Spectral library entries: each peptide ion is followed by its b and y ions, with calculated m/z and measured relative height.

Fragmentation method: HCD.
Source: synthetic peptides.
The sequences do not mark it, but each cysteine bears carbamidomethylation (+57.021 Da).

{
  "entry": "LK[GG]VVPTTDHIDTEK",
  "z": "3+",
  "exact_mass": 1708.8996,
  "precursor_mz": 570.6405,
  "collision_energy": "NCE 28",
  "peaks": [[147.113, 10.0, "y1"], [276.155, 2.0, "y2"], [356.229, 12.0, "b2"], [371.690, 10.0, "y6(2+)"], [377.203, 9.0, "y3"], [429.204, 3.0, "y7(2+)"], [455.298, 10.0, "b3"], [479.727, 3.0, "y8(2+)"], [492.230, 6.0, "y4"], [530.251, 3.0, "y9(2+)"], [553.304, 4.0, "b9(2+)"], [554.366, 14.0, "b4"], [578.778, 100.0, "y10(2+)"], [605.314, 8.0, "y5"], [609.846, 2.0, "b10(2+)"], [628.312, 21.0, "y11(2+)"], [667.359, 6.0, "b11(2+)"], [677.846, 18.0, "y12(2+)"], [717.883, 1.0, "b12(2+)"], [742.373, 8.0, "y6"], [752.466, 2.0, "b6"], [782.404, 4.0, "b13(2+)"], [798.915, 5.0, "y13(2+)"], [853.514, 1.0, "b7"], [857.400, 6.0, "y7"], [958.448, 7.0, "y8"], [968.541, 3.0, "b8"], [1059.495, 4.0, "y9"], [1156.548, 21.0, "y10"], [1255.616, 2.0, "y11"]]
}

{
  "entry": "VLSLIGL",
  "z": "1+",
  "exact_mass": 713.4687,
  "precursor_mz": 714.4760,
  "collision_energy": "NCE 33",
  "peaks": [[189.123, 5.8, "y2"], [213.160, 58.0, "b2"], [300.192, 100.0, "b3"], [302.207, 27.5, "y3"], [413.276, 95.7, "b4"], [415.292, 5.8, "y4"], [526.360, 20.3, "b5"], [583.381, 5.8, "b6"]]
}

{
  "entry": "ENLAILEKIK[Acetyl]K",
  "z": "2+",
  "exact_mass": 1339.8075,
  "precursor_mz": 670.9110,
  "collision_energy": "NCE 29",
  "peaks": [[147.113, 15.0, "y1"], [244.093, 72.0, "b2"], [317.218, 30.0, "y2"], [357.177, 53.0, "b3"], [400.766, 3.0, "y6(2+)"], [428.214, 46.0, "b4"], [430.302, 17.0, "y3"], [457.308, 11.0, "y7(2+)"], [492.826, 16.0, "y8(2+)"], [541.298, 17.0, "b5"], [549.368, 30.0, "y9(2+)"], [558.397, 24.0, "y4"], [597.858, 2.0, "b10(2+)"], [606.390, 12.0, "y10(2+)"], [687.440, 41.0, "y5"], [783.425, 2.0, "b7"], [800.524, 100.0, "y6"], [911.520, 1.0, "b8"], [913.608, 71.0, "y7"], [984.645, 58.0, "y8"], [1024.604, 7.0, "b9"], [1097.729, 13.0, "y9"], [1194.709, 6.0, "b10"]]
}

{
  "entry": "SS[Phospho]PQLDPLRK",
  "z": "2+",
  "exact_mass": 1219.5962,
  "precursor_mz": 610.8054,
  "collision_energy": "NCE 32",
  "peaks": [[147.113, 4.0, "y1"], [255.038, 3.0, "b2"], [303.214, 3.0, "y2"], [435.264, 2.0, "y7(2+)"], [480.149, 2.0, "b4"], [483.790, 41.0, "y8(2+)"], [513.351, 100.0, "y4"], [628.378, 34.0, "y5"], [741.462, 38.0, "y6"], [869.520, 28.0, "y7"], [966.573, 6.0, "y8"]]
}

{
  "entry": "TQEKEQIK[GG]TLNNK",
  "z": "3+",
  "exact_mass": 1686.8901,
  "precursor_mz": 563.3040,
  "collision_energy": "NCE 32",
  "peaks": [[147.113, 11.0, "y1"], [230.114, 55.0, "b2"], [244.129, 6.0, "b4(2+)"], [261.156, 22.0, "y2"], [359.156, 10.0, "b3"], [372.680, 5.0, "b6(2+)"], [375.199, 38.0, "y3"], [416.238, 16.0, "y6(2+)"], [472.780, 10.0, "y7(2+)"], [487.251, 4.0, "b4"], [488.283, 30.0, "y4"], [550.291, 8.0, "b8(2+)"], [589.330, 100.0, "y5"], [601.330, 7.0, "y9(2+)"], [616.294, 8.0, "b5"], [657.357, 5.0, "b10(2+)"], [665.378, 30.0, "y10(2+)"], [729.899, 95.0, "y11(2+)"], [744.352, 35.0, "b6"], [793.928, 7.0, "y12(2+)"], [831.468, 69.0, "y6"], [857.436, 26.0, "b7"], [944.552, 14.0, "y7"], [1072.611, 8.0, "y8"], [1201.654, 15.0, "y9"]]
}

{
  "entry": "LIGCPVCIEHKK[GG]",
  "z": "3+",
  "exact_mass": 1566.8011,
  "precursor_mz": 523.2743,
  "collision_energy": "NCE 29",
  "peaks": [[227.175, 14.0, "b2"], [284.197, 2.0, "b3"], [389.251, 5.0, "y2"], [444.228, 1.0, "b4"], [464.737, 7.0, "y6(2+)"], [514.271, 4.0, "y7(2+)"], [526.310, 7.0, "y3"], [562.798, 100.0, "y8(2+)"], [642.813, 16.0, "y9(2+)"], [655.352, 8.0, "y4"], [671.324, 68.0, "y10(2+)"], [727.866, 13.0, "y11(2+)"], [768.436, 7.0, "y5"], [928.467, 21.0, "y6"], [1027.535, 5.0, "y7"], [1124.588, 28.0, "y8"]]
}

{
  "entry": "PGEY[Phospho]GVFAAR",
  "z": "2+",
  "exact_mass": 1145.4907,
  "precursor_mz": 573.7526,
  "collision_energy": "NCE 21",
  "peaks": [[155.081, 22.0, "b2"], [175.119, 81.0, "y1"], [246.156, 32.0, "y2"], [284.124, 29.0, "b3"], [317.193, 80.0, "y3"], [464.262, 79.0, "y4"], [496.716, 33.0, "y8(2+)"], [525.226, 82.0, "y9(2+)"], [527.154, 33.0, "b4"], [620.352, 24.0, "y6"], [683.244, 84.0, "b6"], [830.312, 83.0, "b7"], [863.381, 100.0, "y7"], [901.349, 27.0, "b8"], [972.386, 23.0, "b9"], [992.424, 23.0, "y8"], [1049.445, 90.0, "y9"]]
}

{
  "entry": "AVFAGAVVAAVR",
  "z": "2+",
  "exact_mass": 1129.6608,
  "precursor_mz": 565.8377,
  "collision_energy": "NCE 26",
  "peaks": [[171.113, 39.0, "b2"], [175.119, 5.0, "y1"], [274.187, 5.0, "y2"], [318.181, 63.0, "b3"], [345.224, 12.0, "y3"], [389.218, 24.0, "b4"], [407.251, 1.0, "y9(2+)"], [416.262, 27.0, "y4"], [446.240, 19.0, "b5"], [480.785, 53.0, "y10(2+)"], [515.330, 51.0, "y5"], [517.277, 19.0, "b6"], [530.319, 2.0, "y11(2+)"], [614.398, 43.0, "y6"], [616.345, 11.0, "b7"], [685.436, 20.0, "y7"], [715.414, 3.0, "b8"], [742.457, 100.0, "y8"], [786.451, 2.0, "b9"], [813.494, 46.0, "y9"], [960.562, 35.0, "y10"]]
}

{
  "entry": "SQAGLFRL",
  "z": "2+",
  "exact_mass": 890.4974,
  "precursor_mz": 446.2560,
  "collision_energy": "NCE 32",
  "peaks": [[216.098, 40.0, "b2"], [287.135, 4.0, "b3"], [288.203, 3.0, "y2"], [435.271, 15.0, "y3"], [548.355, 5.0, "y4"], [605.377, 41.0, "y5"], [676.414, 100.0, "y6"]]
}

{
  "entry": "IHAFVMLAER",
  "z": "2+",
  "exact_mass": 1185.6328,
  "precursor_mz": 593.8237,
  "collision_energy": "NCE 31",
  "peaks": [[175.119, 12.0, "y1"], [251.150, 55.0, "b2"], [322.187, 23.0, "b3"], [375.199, 3.0, "y3"], [469.256, 3.0, "b4"], [488.283, 4.0, "y4"], [537.282, 50.0, "y9(2+)"], [568.324, 1.0, "b5"], [619.323, 10.0, "y5"], [718.392, 16.0, "y6"], [865.460, 46.0, "y7"], [936.497, 100.0, "y8"], [1073.556, 1.0, "y9"]]
}

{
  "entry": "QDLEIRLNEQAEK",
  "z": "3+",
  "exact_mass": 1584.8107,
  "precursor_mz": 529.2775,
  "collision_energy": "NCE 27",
  "peaks": [[147.113, 9.0, "y1"], [244.093, 8.0, "b2"], [276.155, 3.0, "y2"], [347.193, 4.0, "y3"], [475.251, 4.0, "y4"], [494.265, 39.0, "y8(2+)"], [550.807, 100.0, "y9(2+)"], [556.291, 1.0, "b9(2+)"], [604.294, 6.0, "y5"], [615.328, 80.0, "y10(2+)"], [671.870, 43.0, "y11(2+)"], [718.337, 6.0, "y6"], [720.360, 4.0, "b12(2+)"], [729.383, 28.0, "y12(2+)"], [831.421, 7.0, "y7"]]
}

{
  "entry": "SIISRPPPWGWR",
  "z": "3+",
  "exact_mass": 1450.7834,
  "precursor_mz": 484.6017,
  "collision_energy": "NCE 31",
  "peaks": [[175.119, 4.0, "y1"], [201.123, 9.0, "b2"], [327.700, 1.0, "b6(2+)"], [399.706, 3.0, "y6(2+)"], [418.220, 3.0, "y3"], [448.232, 4.0, "y7(2+)"], [526.283, 2.0, "y8(2+)"], [557.341, 2.0, "b5"], [569.799, 22.0, "y9(2+)"], [604.299, 3.0, "y4"], [626.341, 100.0, "y10(2+)"], [701.352, 5.0, "y5"], [798.405, 2.0, "y6"], [895.457, 16.0, "y7"]]
}